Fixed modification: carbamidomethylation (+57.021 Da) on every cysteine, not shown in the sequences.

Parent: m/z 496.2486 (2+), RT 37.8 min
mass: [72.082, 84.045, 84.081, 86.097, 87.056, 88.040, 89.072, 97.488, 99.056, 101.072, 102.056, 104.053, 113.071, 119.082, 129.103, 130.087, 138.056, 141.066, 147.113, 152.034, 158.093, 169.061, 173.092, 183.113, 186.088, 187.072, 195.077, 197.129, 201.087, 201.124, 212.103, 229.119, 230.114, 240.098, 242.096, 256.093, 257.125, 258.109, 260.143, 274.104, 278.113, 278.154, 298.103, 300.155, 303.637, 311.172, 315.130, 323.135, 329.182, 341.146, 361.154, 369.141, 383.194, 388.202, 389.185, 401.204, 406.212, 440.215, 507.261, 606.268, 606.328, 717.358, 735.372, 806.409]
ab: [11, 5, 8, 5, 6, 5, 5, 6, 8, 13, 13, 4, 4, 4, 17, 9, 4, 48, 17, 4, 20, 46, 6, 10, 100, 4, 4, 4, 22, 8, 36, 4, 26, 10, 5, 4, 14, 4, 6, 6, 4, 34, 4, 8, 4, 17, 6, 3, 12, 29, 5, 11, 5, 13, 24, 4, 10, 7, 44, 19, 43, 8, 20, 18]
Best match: ANAELSQMK 0.99
Modified residues: none
Molecular formula: C40H70N12O15S
Mass error: +2.2 ppm
Explained intensity: 63%
Cleavages seen: 6 of 8
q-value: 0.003
Precursor neutral mass: 990.483 Da
Residues whose order the peaks leave open: A1-N2, L5-S6
Labelled peaks: 147.113 = y1; 278.154 = y2; 406.212 = y3; 606.328 = y5; 735.372 = y6; 806.409 = y7; 186.088 = b2; 257.125 = b3; 129.103 = y1-H2O; 130.087 = y1-NH3; 260.143 = y2-H2O; 388.202 = y3-H2O; 389.185 = y3-NH3; 717.358 = y6-H2O; 169.061 = b2-NH3; 240.098 = b3-NH3; 369.141 = b4-NH3; 158.093 = a2; 173.092 = internal-AE-CO; 183.113 = internal-LS-H2O; 201.087 = internal-AE; 201.124 = internal-LS; 311.172 = internal-LSQ-H2O; 315.130 = internal-NAE; 329.182 = internal-LSQ; 401.204 = internal-AELS; 84.045 = imm(E-H2O); 84.081 = imm(K-NH3); 86.097 = imm(L/I); 87.056 = imm(N); 101.072 = imm(Q); 102.056 = imm(E); 104.053 = imm(M)

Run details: Coral tissue and skeleton crushed, sonicated in 6 M urea, reduced (TCEP), alkylated (IAA), trypsin digested, C18 desalted with PRTC standard; 90 min 5–35% acetonitrile gradient on 40 cm C18 column, Q Exactive HF, DDA. Digestion: trypsin. Precursors were fragmented using HCD.